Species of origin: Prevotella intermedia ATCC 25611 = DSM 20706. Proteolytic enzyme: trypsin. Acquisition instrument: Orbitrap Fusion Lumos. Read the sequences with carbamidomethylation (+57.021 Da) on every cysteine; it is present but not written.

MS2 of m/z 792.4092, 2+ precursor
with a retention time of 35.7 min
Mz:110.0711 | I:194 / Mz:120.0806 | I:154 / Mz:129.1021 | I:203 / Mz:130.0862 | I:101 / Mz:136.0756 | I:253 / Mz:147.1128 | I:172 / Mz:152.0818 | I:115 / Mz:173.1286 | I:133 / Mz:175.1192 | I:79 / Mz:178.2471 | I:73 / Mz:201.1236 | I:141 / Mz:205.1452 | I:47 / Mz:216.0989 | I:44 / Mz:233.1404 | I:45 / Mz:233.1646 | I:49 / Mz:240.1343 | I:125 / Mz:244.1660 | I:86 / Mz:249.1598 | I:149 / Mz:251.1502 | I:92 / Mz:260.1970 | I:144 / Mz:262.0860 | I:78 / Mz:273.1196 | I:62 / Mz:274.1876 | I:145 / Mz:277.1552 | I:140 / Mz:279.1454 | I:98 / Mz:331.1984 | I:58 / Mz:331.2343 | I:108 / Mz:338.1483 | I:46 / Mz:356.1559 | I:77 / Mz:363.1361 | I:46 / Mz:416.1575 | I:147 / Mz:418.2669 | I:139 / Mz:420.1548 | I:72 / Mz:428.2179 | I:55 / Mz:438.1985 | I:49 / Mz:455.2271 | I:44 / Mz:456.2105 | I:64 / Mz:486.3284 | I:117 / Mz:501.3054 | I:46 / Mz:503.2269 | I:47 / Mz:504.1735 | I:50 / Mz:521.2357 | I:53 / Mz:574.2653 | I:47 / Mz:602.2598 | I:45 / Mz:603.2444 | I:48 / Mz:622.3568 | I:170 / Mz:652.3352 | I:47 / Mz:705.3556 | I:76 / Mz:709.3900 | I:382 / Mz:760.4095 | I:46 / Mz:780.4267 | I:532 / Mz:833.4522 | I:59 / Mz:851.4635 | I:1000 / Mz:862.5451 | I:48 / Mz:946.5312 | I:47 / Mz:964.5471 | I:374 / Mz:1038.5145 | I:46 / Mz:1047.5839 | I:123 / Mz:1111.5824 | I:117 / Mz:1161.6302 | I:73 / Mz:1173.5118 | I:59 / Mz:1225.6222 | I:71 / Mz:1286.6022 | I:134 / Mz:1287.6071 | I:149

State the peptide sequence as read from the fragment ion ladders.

From precursor m/z 792.4092 and charge 2+, the neutral mass comes to 1582.804 Da.

y series (read from the C-terminus; start 19.018, water plus a proton):
y1 147.1128: +128.0950 = K
y2 260.1970: +113.0842 = L/I
y3 331.2343: +71.0373 = A
y4 418.2669: +87.0326 = S
y6 622.3568: +204.0899 = tentatively F + G, order unknown
y7 709.3900: +87.0332 = S
y8 780.4267: +71.0367 = A
y9 851.4635: +71.0368 = A
y10 964.5471: +113.0836 = L/I
y11 1111.5824: +147.0353 = M(+15.99)
y12 1225.6222: +114.0398 = N
The last y ion falls 358.19 short of MH+, which corresponds to a stretch of undetermined residues

These steps get as far as <gap 358.19>NM(+15.99)LAAS<gap 204.0899>SALK, leaving the gaps open. Any L could be I.

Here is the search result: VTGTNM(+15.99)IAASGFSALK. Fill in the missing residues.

VTGT weighs 358.185, for the gap of 358.19.
GF weighs 204.090, for the gap of 204.0899.
Calculated mass 1582.802 Da; observed 1582.804 Da.

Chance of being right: 99%
Identified fragments:
  851.46 y9
  780.43 y8
  709.39 y7
  964.55 y10
  129.10 y1-H2O
  147.11 y1
  622.36 y6
  120.08 F immonium
  260.20 y2
  201.12 b2
  418.27 y4
  173.13 a2
  240.13 b3-H2O
  1047.58 y11-CH4SO
  1111.58 y11
  331.23 y3
  130.09 y1-NH3
  262.09 internal NM(+15.99)
  1161.63 y12-CH4SO
  420.15 internal GTNM(+15.99)
  1225.62 y12
  456.21 b5-NH3
  273.12 internal GTN
  833.45 y9-H2O
  603.24 b6-NH3
  946.53 y10-H2O
  760.41 prec-CH4SO^2
  363.14 internal TNM(+15.99)
  602.26 b6-H2O
  216.10 internal TN
  455.23 b5-H2O